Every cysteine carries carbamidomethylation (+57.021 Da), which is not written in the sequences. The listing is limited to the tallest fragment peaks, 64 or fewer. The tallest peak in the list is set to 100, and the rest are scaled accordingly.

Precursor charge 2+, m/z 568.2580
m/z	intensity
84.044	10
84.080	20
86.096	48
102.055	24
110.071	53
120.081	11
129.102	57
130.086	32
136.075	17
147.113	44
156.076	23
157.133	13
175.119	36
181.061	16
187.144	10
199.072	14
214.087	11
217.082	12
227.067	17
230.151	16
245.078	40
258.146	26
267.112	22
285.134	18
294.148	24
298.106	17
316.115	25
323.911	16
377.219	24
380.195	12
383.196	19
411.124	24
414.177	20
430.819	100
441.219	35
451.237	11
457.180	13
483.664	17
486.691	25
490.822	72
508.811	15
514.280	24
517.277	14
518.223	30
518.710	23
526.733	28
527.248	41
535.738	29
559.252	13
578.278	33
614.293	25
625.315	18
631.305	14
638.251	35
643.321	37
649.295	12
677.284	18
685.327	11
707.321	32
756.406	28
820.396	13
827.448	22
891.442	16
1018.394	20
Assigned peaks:
84.044,immonium E-H2O
84.080,immonium K-NH3
86.096,immonium L/I
102.055,a1+
110.071,immonium H
120.081,immonium F
129.102,y1-H2O+
130.086,y1-NH3+
147.113,y1+
217.082,a2+
227.067,b2-H2O+
230.151,y2-CH4SO+
245.078,b2+
294.148,y2+
298.106,b3-H2O+
316.115,b3+
377.219,y3-CH4SO+
380.195,IEH internal
414.177,EHF internal
441.219,y3+
514.280,y4-CH4SO+
559.252,parent-H2O++
578.278,y4+
643.321,y5-CH4SO+
707.321,y5+
756.406,y6-CH4SO+
827.448,y7-CH4SO+
891.442,y7+
Proposed sequence: EDAIEHFM[Oxidation]K (prob. 99%)
Molecular formula: C49H74N12O17S
Calculated mass: 1134.5016 Da
Precursor mass error: -0.1 ppm
Backbone bonds with an ion: 7 of 8
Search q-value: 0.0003
From protein: Poly [ADP-ribose] polymerase 1 (PARP1, P09874)
Organism: Homo sapiens
Order taken from the database: E1-D2

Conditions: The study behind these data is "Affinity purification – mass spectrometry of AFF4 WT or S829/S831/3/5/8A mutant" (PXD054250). Derived from Homo sapiens. The sample: strain: HEK293T; material: cells; treatment: insulin; dose: 100 nM; time: 30 min; extract: anti-FLAG immunoprecipitation. Proteolytic enzyme: trypsin. Mass spectrometer used: Orbitrap Fusion Lumos. Multiply charged fragments may be listed at their singly charged m/z, since the data were charge-deconvoluted.